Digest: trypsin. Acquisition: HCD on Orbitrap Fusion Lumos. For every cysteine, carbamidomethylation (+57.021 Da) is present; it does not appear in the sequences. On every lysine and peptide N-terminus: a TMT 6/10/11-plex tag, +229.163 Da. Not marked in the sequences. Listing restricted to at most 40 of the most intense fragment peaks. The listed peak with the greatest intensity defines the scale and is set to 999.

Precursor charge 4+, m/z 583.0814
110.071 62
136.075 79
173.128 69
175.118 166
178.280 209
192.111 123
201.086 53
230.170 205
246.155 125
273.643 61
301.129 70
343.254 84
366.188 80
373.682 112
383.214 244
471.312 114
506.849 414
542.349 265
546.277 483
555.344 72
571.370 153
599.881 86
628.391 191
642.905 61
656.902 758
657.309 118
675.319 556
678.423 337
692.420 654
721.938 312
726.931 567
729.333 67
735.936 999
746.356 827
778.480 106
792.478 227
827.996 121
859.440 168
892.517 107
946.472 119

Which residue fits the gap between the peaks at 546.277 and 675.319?
The observed gap, 129.042, agrees with the residue mass of glutamate (E), 129.043.

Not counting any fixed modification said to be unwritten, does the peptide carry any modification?
No, nothing to report.

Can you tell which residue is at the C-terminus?
Arginine (R)

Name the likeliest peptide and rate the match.
LQALKEGGGASLAEYHAR
Assignment confidence: 0.99

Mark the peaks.
110.07 imm H, 136.08 imm Y, 175.12 y1, 192.11 y3²⁺, 201.09 internal AE, 230.17 cleaved tag, 246.16 y2, 273.64 y4²⁺, 301.13 internal YH, 343.25 b1, 366.19 y3-NH3, 373.68 y6²⁺, 383.21 y3, 471.31 b2, 506.85 b5²⁺, 542.35 b3, 546.28 y4, 571.37 b6²⁺, 599.88 b7²⁺, 628.39 b8²⁺, 656.90 b9²⁺, 657.31 y5-H2O, 675.32 y5, 692.42 b10²⁺, 726.93 b11-H2O²⁺, 729.33 y6-NH3, 735.94 b11²⁺, 746.36 y6, 792.48 b12²⁺, 828.00 b13²⁺, 859.44 y7, 892.52 b14²⁺, 946.47 y8

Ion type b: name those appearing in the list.
b1, b2, b3, b5, b6, b7, b8, b9, b10, b11, b12, b13 and b14.

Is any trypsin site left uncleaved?
The missed-cleavage count is 1, with no cut after K5.